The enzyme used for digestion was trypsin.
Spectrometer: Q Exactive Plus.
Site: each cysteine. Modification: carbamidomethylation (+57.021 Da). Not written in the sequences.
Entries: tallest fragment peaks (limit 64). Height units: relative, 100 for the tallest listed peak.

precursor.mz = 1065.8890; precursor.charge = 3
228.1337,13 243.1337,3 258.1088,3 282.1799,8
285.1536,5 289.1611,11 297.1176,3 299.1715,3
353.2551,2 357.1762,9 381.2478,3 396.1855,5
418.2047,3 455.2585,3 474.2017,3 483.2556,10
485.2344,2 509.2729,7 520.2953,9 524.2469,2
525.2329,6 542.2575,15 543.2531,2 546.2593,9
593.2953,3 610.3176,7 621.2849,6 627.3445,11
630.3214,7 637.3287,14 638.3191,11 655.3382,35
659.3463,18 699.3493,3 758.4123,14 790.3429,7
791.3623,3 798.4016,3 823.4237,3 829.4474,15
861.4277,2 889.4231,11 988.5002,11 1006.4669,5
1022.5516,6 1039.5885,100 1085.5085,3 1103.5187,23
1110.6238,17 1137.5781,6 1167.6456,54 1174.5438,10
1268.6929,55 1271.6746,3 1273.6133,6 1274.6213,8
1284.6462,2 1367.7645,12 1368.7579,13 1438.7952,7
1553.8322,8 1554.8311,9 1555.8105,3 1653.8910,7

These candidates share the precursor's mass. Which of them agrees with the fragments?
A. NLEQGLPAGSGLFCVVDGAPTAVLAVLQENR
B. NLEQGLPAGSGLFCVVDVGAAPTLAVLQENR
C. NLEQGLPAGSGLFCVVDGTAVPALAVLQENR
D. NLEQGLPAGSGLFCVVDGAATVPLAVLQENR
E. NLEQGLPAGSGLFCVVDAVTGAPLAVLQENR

Choice E, NLEQGLPAGSGLFCVVDAVTGAPLAVLQENR. For the b and y ions, the match counts are 16 for A, 16 for B, 17 for C, 18 for D and 22 for E.

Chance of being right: 99%
Ion assignments:
| m/z | ion |
|---|---|
| 1039.5885 | y9 |
| 1268.6929 | y12 |
| 1167.6456 | y11 |
| 655.3382 | b6 |
| 659.3463 | y5 |
| 1110.6238 | y10 |
| 542.2575 | b5 |
| 829.4474 | y7 |
| 637.3287 | b6-H2O |
| 758.4123 | y6 |
| 228.1337 | b2 |
| 1368.7579 | y13 iso1 |
| 1367.7645 | y13 |
| 627.3445 | a6 |
| 638.3191 | b6-NH3 |
| 289.1611 | y2 |
| 483.2556 | internal PAGSGL |
| 1554.8311 | y15 iso1 |
| 546.2593 | y4 |
| 357.1762 | b3 |
| 520.2953 | y9++ |
| 1553.8322 | y15 |
| 282.1799 | internal LPA |
| 1438.7952 | y14 |
| 525.2329 | b5-NH3 |
| 1137.5781 | b12 |
| 1022.5516 | y9-NH3 |
| 418.2047 | y3 |
| 299.1715 | internal QGL |
| 474.2017 | internal CVVD |
| 823.4237 | b8 |
| 258.1088 | internal EQ |
| 243.1337 | internal LE |
| 381.2478 | internal PLAV |
| 485.2344 | b4 |
| 1284.6462 | b13 |
| 524.2469 | b5-H2O |